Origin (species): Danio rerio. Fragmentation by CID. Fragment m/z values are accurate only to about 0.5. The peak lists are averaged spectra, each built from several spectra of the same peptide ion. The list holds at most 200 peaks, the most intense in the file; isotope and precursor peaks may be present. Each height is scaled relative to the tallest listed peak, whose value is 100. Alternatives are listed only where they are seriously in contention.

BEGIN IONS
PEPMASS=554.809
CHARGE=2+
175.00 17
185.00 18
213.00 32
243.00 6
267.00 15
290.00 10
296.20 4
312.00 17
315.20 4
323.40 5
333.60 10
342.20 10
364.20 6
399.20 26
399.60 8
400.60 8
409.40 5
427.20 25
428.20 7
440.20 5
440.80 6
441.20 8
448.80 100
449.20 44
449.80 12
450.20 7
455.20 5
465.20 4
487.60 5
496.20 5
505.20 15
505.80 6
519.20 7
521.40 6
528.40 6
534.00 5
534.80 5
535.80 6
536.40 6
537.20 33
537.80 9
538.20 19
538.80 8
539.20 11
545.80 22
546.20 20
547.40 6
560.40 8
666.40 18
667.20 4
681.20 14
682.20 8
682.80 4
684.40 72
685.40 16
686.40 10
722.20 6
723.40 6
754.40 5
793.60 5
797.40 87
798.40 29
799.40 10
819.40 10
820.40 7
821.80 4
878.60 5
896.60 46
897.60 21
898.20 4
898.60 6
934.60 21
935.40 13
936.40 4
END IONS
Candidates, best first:
1) VLVLEQHDR [near certain, 99%]
PTMs: none; Elemental formula: C48H81N15O15; Calculated mass: 1107.6037 Da; Backbone bonds with an ion: 7 of 8; Protein match: All-trans-retinol 13,14-reductase (retsat, Q5BLE8); Position in protein: 88-96; Taxon: Danio rerio; Residues whose order the peaks leave open: E5-Q6
Peaks accounted for: 175.00 [y1]; 185.00 [a2]; 213.00 [b2]; 290.00 [y2]; 312.00 [b3]; 399.20 [y6++]; 427.20 [y3]; 428.20 [y3 M+1]; 448.80 [y7++]; 505.20 [y8++]; 536.40 [b5-H2O]; 545.80 [parent-H2O++]; 684.40 [y5]; 685.40 [y5 M+1]; 797.40 [y6]; 798.40 [y6 M+1]; 819.40 [b7]; 878.60 [y7-H2O]; 896.60 [y7]; 897.60 [y7 M+1]; 934.60 [b8]; 935.40 [b8 M+1]